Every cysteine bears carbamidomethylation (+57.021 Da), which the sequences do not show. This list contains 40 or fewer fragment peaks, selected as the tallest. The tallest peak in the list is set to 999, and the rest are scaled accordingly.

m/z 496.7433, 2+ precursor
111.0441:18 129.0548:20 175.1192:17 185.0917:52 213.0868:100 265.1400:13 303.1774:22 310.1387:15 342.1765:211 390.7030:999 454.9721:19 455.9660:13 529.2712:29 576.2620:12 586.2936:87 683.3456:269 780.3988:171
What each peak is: 175.1192 (y1+), 303.1774 (y3+), 529.2712 (y5+), 265.1400 (y5++), 586.2936 (y6+), 683.3456 (y7+), 342.1765 (y7++), 780.3988 (y8+), 390.7030 (y8++), 213.0868 (b2+), 310.1387 (b3+), 185.0917 (a2+)
Putative peptide: PDPPGPEGAR
Conf.: 0.99
Runners-up: none
Modifications: none; Formula: C42H65N13O15; Precursor error: -0.3 ppm; Neutral mass: 991.472 Da

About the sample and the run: Origin (species): Homo sapiens. These are HCD spectra.